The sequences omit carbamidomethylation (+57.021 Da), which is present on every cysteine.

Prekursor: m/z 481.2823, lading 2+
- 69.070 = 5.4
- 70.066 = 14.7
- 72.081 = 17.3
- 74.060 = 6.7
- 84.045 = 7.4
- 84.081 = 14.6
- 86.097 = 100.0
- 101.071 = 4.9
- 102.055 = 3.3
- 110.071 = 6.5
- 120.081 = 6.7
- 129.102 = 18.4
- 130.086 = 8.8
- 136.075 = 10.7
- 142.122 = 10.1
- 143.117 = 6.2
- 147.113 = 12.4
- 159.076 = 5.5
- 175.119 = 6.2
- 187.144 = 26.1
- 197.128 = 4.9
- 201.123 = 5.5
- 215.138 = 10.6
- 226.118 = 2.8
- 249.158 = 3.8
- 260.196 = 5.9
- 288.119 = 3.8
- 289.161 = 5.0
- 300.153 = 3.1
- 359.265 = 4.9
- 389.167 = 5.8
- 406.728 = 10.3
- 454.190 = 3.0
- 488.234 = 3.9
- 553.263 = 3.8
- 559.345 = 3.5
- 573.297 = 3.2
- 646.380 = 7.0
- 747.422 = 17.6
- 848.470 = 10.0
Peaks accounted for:
V immonium: 72.081
T immonium: 74.060
E-H2O immonium: 84.045
K-NH3 immonium: 84.081
L/I immonium: 86.097
E immonium: 102.055
y1-H2O: 129.102
y1-NH3: 130.086
y1: 147.113
internal-SA: 159.076
a2: 187.144
b2-H2O: 197.128
b2: 215.138
y2: 260.196
internal-SAE: 288.119
internal-AEV: 300.153
y3: 359.265
internal-TSAE: 389.167
y5: 559.345
y6: 646.380
y7: 747.422
y8: 848.470
Peptide call: ITTSAEVLK
Posterior probability: 99%
Modifications: none
Formula: C42H76N10O15
Theoretical neutral mass: 960.5492 Da
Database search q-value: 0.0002
Source protein: VMP1 (MEDL_10030, A0A8S3QK27)
Organism: Mytilus edulis
Measured neutral mass: 960.550 Da

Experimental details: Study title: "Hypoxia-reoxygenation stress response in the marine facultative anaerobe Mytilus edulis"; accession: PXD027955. The analysed material came from Mytilus edulis. Cleavage enzyme: trypsin. Data were collected on Q Exactive.